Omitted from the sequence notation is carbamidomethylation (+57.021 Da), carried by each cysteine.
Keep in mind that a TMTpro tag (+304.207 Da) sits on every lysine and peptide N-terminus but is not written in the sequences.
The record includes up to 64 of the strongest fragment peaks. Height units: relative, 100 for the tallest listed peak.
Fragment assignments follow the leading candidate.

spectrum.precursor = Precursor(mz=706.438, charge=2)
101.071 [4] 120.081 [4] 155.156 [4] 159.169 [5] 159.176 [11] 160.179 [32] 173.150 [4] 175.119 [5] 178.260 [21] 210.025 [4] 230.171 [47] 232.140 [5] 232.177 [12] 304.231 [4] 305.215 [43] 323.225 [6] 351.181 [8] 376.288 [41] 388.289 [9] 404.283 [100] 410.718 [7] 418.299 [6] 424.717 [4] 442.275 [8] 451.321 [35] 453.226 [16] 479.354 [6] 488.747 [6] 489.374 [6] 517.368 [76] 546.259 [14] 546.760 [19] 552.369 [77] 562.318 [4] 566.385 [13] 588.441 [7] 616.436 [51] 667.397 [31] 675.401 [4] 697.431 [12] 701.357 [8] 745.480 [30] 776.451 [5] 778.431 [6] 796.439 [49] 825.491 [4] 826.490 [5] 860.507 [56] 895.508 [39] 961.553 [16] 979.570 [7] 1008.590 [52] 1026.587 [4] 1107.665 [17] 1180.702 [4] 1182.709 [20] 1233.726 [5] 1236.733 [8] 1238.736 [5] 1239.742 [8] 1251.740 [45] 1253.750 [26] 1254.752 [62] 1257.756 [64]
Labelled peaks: y1 +K 451.321; y2 +T 552.369; y3 +D 667.397; y4 +E 796.439; y5 +V 895.508; y6 +L 1008.590; b1 +V 404.283; b2 +L 517.368; b3 +V 616.436; b4 +E 745.480; b5 +D 860.507; b6 +T 961.553; y4-H2O 778.431; a1 376.288; a2 489.374; a3 588.441; p-H2O^2+ 697.431; cleaved tag 305.215
Call: VLVEDTK
Chance of being right: 99%
Formula: C51[13C]14H112N10[15N]4O19
Monoisotopic mass: 1410.8579 Da
From protein: Talin-1 (Tln1, P26039)
Precursor neutral mass: 1410.861 Da
Order taken from the database: none

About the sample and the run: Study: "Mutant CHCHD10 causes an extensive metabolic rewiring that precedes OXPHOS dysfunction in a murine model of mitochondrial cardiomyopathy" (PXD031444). Organism(s): Mus musculus. The digesting enzyme was trypsin. The mass spectrometer used was Orbitrap Fusion Lumos, with HCD as the fragmentation method.